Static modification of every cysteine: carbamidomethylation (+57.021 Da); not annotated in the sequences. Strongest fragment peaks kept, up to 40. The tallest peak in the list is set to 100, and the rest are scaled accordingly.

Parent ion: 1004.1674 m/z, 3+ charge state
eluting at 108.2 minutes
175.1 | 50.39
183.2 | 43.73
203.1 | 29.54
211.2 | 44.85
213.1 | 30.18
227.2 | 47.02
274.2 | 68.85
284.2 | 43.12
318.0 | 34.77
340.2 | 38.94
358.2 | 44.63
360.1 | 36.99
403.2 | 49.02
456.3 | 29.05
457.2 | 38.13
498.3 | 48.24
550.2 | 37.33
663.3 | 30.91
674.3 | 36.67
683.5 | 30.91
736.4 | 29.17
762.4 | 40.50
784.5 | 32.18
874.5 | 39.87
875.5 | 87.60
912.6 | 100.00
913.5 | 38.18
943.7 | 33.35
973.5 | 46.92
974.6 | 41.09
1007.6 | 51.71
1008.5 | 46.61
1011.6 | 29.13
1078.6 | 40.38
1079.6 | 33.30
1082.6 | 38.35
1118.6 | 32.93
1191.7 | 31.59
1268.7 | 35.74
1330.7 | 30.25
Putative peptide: APDFFEGVMMPELFMADAVGATGKPLIR (confidence 0.90)
Formula: C137H212N32O38S3
Monoisotopic mass: 3009.4802 Da
Error: +0.0 ppm
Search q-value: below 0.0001
Protein's organism: Mycolicibacterium smegmatis
Stretches of unproven order: A1-D3, F4-M10, P11-M15, A16-D17, G23-K24, P25-I27
Marked peaks:
175.1 | 50.39 <y1>
183.2 | 43.73 <?>
203.1 | 29.54 <?>
211.2 | 44.85 <?>
213.1 | 30.18 <?>
227.2 | 47.02 <?>
274.2 | 68.85 <?>
284.2 | 43.12 <b3>
318.0 | 34.77 <?>
340.2 | 38.94 <?>
358.2 | 44.63 <?>
360.1 | 36.99 <?>
403.2 | 49.02 <?>
456.3 | 29.05 <?>
457.2 | 38.13 <?>
498.3 | 48.24 <y4>
550.2 | 37.33 <?>
663.3 | 30.91 <?>
674.3 | 36.67 <?>
683.5 | 30.91 <y6>
736.4 | 29.17 <a7>
762.4 | 40.50 <?>
784.5 | 32.18 <y7>
874.5 | 39.87 <?>
875.5 | 87.60 <?>
912.6 | 100.00 <y9>
913.5 | 38.18 <y9 iso1>
943.7 | 33.35 <y18(2+)>
973.5 | 46.92 <?>
974.6 | 41.09 <?>
1007.6 | 51.71 <?>
1008.5 | 46.61 <?>
1011.6 | 29.13 <y10>
1078.6 | 40.38 <b20(2+)>
1079.6 | 33.30 <?>
1082.6 | 38.35 <y11>
1118.6 | 32.93 <?>
1191.7 | 31.59 <?>
1268.7 | 35.74 <y13>
1330.7 | 30.25 <?>

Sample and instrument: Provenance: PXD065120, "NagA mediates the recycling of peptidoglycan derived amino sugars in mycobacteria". organism=Mycolicibacterium smegmatis. Sample details: material: whole cells; medium: Middlebrook 7H9; time: mid-exponential phase (OD600 0.8); genotype: wild type. Protease: trypsin. MS used: Orbitrap Fusion. Expect fragment mass errors of up to 0.5 m/z.